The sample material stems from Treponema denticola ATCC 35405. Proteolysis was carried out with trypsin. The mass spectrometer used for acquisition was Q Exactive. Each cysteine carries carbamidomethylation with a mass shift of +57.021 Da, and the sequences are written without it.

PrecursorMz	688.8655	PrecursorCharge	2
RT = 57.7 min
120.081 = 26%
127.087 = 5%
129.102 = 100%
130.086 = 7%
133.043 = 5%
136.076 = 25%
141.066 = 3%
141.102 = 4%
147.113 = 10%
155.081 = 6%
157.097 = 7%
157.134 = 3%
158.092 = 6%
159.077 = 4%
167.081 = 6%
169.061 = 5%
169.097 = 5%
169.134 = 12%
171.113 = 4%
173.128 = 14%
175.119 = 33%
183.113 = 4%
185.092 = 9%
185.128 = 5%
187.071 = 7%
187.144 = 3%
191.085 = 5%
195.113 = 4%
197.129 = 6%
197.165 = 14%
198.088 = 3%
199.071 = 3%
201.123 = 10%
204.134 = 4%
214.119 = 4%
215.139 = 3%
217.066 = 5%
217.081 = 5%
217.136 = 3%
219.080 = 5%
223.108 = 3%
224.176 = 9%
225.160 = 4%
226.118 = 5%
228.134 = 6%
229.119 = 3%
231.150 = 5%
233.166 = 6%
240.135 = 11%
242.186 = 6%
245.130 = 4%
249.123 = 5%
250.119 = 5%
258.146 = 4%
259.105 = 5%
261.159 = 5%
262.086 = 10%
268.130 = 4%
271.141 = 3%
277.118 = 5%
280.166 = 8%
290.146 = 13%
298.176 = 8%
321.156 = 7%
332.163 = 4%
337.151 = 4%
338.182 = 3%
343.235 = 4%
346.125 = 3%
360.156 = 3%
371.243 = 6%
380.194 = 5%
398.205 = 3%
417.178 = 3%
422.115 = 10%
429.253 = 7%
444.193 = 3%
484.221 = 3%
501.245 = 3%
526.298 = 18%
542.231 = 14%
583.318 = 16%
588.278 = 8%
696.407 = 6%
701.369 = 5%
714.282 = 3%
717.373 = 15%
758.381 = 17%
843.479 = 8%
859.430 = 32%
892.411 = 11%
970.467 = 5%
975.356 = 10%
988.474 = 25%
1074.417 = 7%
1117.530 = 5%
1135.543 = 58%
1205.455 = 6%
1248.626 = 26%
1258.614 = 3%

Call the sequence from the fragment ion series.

The precursor's neutral mass is 1375.716 Da, given m/z 688.8655 and charge 2+.

The y ions, taken from the C-terminus, build up from water plus a proton (19.018):
y1 175.119: +156.101 = R
y2 338.182: +163.063 = Y
y3 501.245: +163.063 = Y
y4 588.278: +87.033 = S
y6 758.381: +170.103 = a gap (could be A + V, or G + L/I, in either order)
y7 859.430: +101.049 = T
y8 988.474: +129.044 = E
y9 1135.543: +147.069 = F
y10 1248.626: +113.083 = L/I
From the last y ion up to MH+: 128.10 = K

Putting the steps together: KLFET[170.103 Da]SYYR. This is not a full sequence. Each L may be isoleucine.

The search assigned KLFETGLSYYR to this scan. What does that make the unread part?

Gap 170.103 -> GL (170.106)
Peptide mass: 1375.714 Da (calculated).

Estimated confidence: 99%
Peak labels: 120.08: imm F, 136.08: imm Y, 158.09: y1-NH3, 175.12: y1, 224.18: b2-H2O, 225.16: b2-NH3, 240.14: internal GLS-H2O, 242.19: b2, 258.15: internal GLS, 321.16: y2-NH3, 338.18: y2, 371.24: b3-H2O, 484.22: y3-NH3, 501.25: y3, 588.28: y4, 758.38: y6, 859.43: y7, 970.47: y8-H2O, 988.47: y8, 1117.53: y9-H2O, 1135.54: y9, 1248.63: y10